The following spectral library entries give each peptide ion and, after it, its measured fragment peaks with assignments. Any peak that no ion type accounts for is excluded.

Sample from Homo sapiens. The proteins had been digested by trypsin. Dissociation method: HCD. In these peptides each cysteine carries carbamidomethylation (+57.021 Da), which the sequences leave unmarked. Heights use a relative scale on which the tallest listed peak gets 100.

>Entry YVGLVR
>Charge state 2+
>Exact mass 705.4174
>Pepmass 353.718
136.0766 <78> immonium Y
143.1186 <2> int(GL-CO)
158.0934 <3> y1-NH3
171.1139 <2> int(GL)
175.1201 <18> y1
235.1455 <69> a2
257.1622 <9> y2-NH3
263.1403 <4> b2
270.1825 <3> int(VGL)
274.1892 <4> y2
387.2735 <2> y3
427.2688 <6> y4-NH3
444.2957 <100> y4
543.3650 <18> y5
Certainty: fairly confident
Other contenders: YVGIVR [doubtful]

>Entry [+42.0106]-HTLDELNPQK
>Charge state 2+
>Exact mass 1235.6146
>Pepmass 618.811
110.0714 <10> immonium H
129.1024 <93> y1-H2O
130.0860 <9> y1-NH3
147.1129 <22> y1
152.0818 <36> a1
180.0762 <11> b1
226.1194 <14> int(PQ)
263.1136 <8> b2-H2O
281.1239 <11> b2
372.2235 <43> y3
609.8119 <100> parent-H2O++
751.3591 <8> b6
843.4221 <8> y7
847.3931 <13> b7-H2O
865.4033 <24> b7
956.5010 <23> y8
1057.5590 <18> y9
Certainty: confident

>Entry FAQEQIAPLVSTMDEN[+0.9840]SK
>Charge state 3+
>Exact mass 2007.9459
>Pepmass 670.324
101.0708 <20> immonium Q
102.0550 <35> immonium E
104.0526 <22> immonium M
120.0808 <100> immonium F
129.1021 <59> y1-H2O
130.0859 <32> y1-NH3
147.1124 <70> y1
183.1487 <34> int(PL-CO)
185.1281 <11> int(IA)
187.1067 <20> int(VS)
211.1442 <32> int(PL)
234.1451 <48> y2
245.0757 <10> int(DE)
478.2127 <10> y4
593.2460 <11> y5
604.2667 <23> b5
717.3507 <27> b6
724.2753 <18> y6
771.3558 <29> b7-NH3
788.3997 <39> b7
825.3186 <11> y7
912.3557 <31> y8
998.5108 <18> b9
1011.4176 <22> y9
1221.5480 <11> y11
Certainty: confident

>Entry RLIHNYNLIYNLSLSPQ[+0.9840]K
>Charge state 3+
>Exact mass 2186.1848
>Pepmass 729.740
136.0763 <14> immonium Y
260.6724 <6> b4++
278.1149 <14> int(NY)
317.6941 <29> b5++
373.2091 <26> y3
383.2780 <8> b3
391.1985 <5> int(YNL)
399.2257 <19> b6++
447.7355 <7> b7-NH3++
456.2477 <100> b7++
460.2417 <16> y4
504.2790 <6> b8-NH3++
512.7901 <76> b8++
520.3374 <17> b4
569.3329 <11> b9++
573.3209 <5> y5
634.3826 <7> b5
650.8594 <5> b10++
660.3592 <20> y6
707.8846 <8> b11++
773.4441 <10> y7
797.4459 <5> b6
887.4872 <21> y8
911.4874 <11> b7
1024.5714 <12> b8
1050.5521 <49> y9
1137.6543 <8> b9
1163.6409 <15> y10
1276.7141 <5> y11
Certainty: confident